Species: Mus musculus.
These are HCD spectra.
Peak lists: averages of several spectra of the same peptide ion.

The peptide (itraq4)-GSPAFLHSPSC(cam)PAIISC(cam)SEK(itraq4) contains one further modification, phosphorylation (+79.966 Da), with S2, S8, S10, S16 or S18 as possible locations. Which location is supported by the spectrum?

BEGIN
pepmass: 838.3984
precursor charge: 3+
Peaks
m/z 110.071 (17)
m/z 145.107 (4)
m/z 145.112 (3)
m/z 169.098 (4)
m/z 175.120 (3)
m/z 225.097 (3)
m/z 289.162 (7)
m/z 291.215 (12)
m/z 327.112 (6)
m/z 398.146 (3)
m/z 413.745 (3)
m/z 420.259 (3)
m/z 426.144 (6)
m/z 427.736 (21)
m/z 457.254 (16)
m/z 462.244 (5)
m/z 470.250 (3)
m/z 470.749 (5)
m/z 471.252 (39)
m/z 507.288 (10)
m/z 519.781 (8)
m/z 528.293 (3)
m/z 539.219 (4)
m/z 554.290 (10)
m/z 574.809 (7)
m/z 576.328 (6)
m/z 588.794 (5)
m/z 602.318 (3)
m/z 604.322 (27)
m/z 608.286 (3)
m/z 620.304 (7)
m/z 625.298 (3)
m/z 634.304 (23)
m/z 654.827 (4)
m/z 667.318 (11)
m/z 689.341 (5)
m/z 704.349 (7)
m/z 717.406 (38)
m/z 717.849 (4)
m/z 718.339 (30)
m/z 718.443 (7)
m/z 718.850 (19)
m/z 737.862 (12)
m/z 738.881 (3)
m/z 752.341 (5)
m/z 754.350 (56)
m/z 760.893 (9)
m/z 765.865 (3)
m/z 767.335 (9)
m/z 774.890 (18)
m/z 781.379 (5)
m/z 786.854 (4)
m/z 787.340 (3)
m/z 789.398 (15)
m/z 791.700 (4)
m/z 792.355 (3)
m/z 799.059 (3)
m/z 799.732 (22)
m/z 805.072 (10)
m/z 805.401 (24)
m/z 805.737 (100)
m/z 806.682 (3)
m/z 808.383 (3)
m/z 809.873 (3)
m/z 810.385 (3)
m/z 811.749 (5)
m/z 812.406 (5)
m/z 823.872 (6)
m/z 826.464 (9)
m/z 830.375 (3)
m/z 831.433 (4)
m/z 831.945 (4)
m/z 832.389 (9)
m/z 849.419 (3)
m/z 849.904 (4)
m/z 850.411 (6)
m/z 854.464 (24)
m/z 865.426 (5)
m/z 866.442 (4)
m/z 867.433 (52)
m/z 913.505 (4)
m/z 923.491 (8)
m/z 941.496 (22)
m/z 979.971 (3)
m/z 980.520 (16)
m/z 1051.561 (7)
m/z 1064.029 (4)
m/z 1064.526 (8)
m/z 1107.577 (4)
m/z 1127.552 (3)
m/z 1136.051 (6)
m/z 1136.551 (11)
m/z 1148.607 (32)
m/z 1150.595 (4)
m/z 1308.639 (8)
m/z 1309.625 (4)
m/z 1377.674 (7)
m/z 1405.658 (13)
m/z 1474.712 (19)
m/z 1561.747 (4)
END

The modification must be on S10, not on S8, to fit b8++ at 471.252, b9++ at 519.781 and b8 at 941.496. y5 at 754.350, y6 at 867.433 and y9 at 1148.607 can be explained by S10 but not by S16. Agreement with b8++ at 471.252, b5 at 604.322 and b6 at 717.406 is found for S10 but not for S2. Assigned site S10: (itraq4)-GSPAFLHSPS(ph)C(cam)PAIISC(cam)SEK(itraq4).

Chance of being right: 99%
Identified fragments:
110.07	imm(H)
145.11	whole tag
169.10	int. PA
225.10	int. HS
289.16	b2
291.22	y1
420.26	y2
427.74	b7++
457.25	b4
462.24	b8-H2O++
471.25	b8++
507.29	y3
519.78	b9++
554.29	b10-H3PO4++
574.81	y9++
576.33	a5
604.32	b5
634.30	b11-H3PO4++
654.83	y10++
667.32	y4
689.34	y11-H3PO4++
717.41	b6
718.34	b13-H3PO4++
718.85	b13-H3PO4++ isotope
737.86	y12-H3PO4++
754.35	y5
767.34	b13++
774.89	b14-H3PO4++
781.38	y13-H3PO4++
786.85	y12++
805.74	precursor-H3PO4+++
823.87	b14++
826.46	a7
830.38	y13++
831.43	b15-H3PO4++
831.95	b15-H3PO4++ isotope
832.39	precursor-H2O+++
849.42	y6-H2O
849.90	y14-H3PO4++
850.41	y6-NH3
854.46	b7
867.43	y6
913.51	a8
923.49	b8-H2O
941.50	b8
979.97	y16-H3PO4++
980.52	y7
1051.56	y8
1064.03	y18-H3PO4++
1064.53	y18-H3PO4++ isotope
1107.58	b10-H3PO4
1148.61	y9
1308.64	y10
1309.63	y10 isotope
1377.67	y11-H3PO4
1474.71	y12-H3PO4
1561.75	y13-H3PO4